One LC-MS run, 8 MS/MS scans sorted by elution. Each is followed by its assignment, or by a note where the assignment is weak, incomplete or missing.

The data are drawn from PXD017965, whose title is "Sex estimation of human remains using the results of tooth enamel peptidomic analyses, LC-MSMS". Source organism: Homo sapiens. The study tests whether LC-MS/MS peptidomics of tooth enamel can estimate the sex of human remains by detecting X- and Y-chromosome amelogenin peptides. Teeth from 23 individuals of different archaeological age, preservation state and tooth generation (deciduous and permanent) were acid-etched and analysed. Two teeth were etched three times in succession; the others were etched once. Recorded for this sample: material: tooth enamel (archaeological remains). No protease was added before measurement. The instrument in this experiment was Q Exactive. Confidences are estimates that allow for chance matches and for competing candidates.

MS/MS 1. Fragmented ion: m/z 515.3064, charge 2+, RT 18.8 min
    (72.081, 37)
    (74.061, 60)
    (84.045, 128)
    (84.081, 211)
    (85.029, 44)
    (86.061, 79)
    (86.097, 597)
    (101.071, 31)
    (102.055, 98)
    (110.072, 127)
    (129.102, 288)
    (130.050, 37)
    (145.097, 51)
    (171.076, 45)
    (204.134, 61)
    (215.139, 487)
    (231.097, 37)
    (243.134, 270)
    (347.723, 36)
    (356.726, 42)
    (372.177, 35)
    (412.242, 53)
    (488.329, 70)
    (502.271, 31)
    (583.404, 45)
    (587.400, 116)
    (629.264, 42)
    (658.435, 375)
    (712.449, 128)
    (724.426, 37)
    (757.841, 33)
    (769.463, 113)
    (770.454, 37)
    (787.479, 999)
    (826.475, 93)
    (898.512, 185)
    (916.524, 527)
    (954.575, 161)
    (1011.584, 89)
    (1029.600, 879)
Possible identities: {"LEEAVRKKG": 0.99}
Fragment annotation: 204.13 -> y2, 488.33 -> y4, 587.40 -> y5, 658.44 -> y6, 787.48 -> y7, 916.52 -> y8, 243.13 -> b2, 372.18 -> b3, 826.48 -> b7, 954.58 -> b8, 769.46 -> y7-18, 770.45 -> y7-17, 898.51 -> y8-18, 215.14 -> a2, 1029.60 -> prec, 72.08 -> immonium V, 84.05 -> immonium E-18, 84.08 -> immonium K-17, 86.10 -> immonium L/I, 102.06 -> immonium E

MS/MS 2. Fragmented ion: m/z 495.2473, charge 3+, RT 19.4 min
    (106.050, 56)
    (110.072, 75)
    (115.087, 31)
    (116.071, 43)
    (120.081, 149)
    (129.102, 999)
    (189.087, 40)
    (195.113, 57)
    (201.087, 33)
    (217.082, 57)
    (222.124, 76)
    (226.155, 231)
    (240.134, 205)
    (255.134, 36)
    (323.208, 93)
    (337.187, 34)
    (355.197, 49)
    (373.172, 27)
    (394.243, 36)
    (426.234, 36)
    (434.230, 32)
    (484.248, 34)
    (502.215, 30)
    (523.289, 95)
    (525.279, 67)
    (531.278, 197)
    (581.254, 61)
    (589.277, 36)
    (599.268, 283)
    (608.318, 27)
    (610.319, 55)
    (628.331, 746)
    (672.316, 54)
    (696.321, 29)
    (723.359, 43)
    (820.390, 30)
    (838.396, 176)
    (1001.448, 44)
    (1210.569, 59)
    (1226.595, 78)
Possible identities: {"EKPKEEDPPKAES": 0.99}
Fragment annotation: 106.05 -> y1, 434.23 -> y4, 531.28 -> y5, 628.33 -> y6, 1001.45 -> y9, 1226.60 -> y11, 355.20 -> b3, 217.08 -> y2-18, 610.32 -> y6-18, 240.13 -> b2-18, 337.19 -> b3-18, 723.36 -> b6-18, 838.40 -> b7-18, 323.21 -> int. PPK, 394.24 -> int. PPKA, 426.23 -> int. PKAE, 502.22 -> int. KEED, 523.29 -> int. PPKAE, 599.27 -> int. PKEED, 696.32 -> int. PKEEDP

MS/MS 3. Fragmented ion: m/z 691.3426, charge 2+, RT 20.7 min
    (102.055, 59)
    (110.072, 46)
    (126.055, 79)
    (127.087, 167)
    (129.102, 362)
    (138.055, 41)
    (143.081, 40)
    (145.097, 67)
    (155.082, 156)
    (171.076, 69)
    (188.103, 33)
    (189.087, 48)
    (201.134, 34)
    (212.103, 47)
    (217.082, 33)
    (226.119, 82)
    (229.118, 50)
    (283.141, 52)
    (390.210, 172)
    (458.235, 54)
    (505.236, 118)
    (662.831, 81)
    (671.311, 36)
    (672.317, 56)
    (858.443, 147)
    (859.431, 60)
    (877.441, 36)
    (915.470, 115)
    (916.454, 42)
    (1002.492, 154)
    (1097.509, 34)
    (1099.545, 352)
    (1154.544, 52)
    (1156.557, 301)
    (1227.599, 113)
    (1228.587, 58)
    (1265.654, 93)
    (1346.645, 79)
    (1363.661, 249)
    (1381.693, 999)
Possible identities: {"GPAGPSGPAGKDGRTG": 0.99}
Fragment annotation: 390.21 -> y4, 505.24 -> y5, 858.44 -> y9, 915.47 -> y10, 458.24 -> y10(2+), 1002.49 -> y11, 1099.55 -> y12, 1156.56 -> y13, 1227.60 -> y14, 662.83 -> y15(2+), 155.08 -> b2, 226.12 -> b3, 283.14 -> b4, 877.44 -> b11, 859.43 -> b11-18, 127.09 -> a2

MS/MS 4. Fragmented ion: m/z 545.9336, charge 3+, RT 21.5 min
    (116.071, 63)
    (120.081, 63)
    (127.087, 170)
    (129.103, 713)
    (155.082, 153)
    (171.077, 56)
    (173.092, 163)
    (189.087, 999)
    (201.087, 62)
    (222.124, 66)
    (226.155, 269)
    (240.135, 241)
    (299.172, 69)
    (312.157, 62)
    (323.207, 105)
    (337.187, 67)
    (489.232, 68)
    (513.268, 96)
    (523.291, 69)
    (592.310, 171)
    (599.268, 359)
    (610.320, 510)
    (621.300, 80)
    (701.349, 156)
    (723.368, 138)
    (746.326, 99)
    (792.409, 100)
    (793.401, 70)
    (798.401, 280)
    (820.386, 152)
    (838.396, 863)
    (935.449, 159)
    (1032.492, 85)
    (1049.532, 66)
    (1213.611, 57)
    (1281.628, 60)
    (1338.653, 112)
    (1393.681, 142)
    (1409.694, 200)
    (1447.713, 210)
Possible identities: unknown

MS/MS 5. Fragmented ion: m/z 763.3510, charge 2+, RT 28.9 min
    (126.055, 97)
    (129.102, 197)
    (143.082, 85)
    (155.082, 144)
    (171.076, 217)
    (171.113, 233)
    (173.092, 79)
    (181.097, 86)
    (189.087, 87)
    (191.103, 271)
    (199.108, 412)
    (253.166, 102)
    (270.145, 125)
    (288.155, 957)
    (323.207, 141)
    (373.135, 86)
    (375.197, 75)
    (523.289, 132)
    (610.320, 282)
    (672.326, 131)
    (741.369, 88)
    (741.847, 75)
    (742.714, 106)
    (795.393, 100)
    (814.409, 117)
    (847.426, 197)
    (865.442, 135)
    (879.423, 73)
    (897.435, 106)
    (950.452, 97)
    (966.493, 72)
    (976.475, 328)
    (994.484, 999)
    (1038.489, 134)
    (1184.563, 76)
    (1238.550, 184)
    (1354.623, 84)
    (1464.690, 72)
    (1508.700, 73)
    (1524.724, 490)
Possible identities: {"EDPPKAESPGTEPTA": 0.75}
Fragment annotation: 191.10 -> y2, 288.16 -> y3, 672.33 -> y7, 1184.56 -> y12, 1238.55 -> b12, 173.09 -> y2-18, 270.15 -> y3-18, 323.21 -> int. PPK, 523.29 -> int. PPKAE, 610.32 -> int. PPKAES

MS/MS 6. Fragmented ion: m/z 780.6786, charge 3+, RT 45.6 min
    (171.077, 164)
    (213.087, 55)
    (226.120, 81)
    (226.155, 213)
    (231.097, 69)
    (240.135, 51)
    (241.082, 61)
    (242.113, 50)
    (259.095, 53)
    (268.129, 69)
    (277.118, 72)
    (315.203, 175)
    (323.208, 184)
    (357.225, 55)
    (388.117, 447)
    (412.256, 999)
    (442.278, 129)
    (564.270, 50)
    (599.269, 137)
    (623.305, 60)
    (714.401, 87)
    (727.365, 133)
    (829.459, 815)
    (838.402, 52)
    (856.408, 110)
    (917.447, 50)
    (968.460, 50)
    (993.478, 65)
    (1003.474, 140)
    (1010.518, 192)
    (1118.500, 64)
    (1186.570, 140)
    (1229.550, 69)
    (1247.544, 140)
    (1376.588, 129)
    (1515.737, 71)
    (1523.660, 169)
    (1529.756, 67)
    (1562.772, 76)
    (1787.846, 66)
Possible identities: no confident match

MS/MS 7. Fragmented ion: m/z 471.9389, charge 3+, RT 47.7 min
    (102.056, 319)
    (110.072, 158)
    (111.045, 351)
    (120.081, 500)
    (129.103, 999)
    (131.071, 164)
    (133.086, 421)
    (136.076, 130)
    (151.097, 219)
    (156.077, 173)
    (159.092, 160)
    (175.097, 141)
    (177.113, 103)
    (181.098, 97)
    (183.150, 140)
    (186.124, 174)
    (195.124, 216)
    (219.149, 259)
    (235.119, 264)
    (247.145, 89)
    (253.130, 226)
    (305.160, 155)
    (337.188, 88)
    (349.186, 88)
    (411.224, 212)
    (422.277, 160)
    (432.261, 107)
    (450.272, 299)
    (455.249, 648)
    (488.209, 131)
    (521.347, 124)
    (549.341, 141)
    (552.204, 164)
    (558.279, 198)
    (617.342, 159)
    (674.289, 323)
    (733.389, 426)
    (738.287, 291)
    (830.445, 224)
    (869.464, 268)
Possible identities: {"VFLGKPTLPHAPH": 0.90}
Fragment annotation: 156.08 -> y1, 253.13 -> y2, 558.28 -> y5, 869.46 -> y8, 247.15 -> b2, 235.12 -> y2-18, 219.15 -> a2, 110.07 -> immonium H, 120.08 -> immonium F

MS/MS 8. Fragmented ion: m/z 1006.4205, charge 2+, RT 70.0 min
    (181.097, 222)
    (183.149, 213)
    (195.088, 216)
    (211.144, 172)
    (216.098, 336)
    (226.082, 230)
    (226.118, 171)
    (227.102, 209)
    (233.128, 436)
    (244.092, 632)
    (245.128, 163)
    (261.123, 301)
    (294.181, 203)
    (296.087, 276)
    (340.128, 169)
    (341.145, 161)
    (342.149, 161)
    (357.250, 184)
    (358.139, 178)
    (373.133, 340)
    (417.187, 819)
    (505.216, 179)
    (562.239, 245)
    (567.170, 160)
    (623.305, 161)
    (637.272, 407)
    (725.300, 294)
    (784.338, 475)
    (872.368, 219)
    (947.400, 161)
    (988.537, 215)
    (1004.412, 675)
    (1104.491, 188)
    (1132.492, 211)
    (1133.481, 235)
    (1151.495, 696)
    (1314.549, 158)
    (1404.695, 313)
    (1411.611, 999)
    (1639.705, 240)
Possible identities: {"NEEGGNPYFGYFGYHGFG": 0.99}
Fragment annotation: 417.19 -> y4, 637.27 -> y6, 784.34 -> y7, 947.40 -> y8, 1004.41 -> y9, 1151.50 -> y10, 1314.55 -> y11, 1411.61 -> y12, 1639.71 -> y15, 244.09 -> b2, 373.13 -> b3, 226.08 -> b2-18, 216.10 -> a2, 195.09 -> int. HG, 233.13 -> int. PY-28, 261.12 -> int. PY, 505.22 -> int. FGYH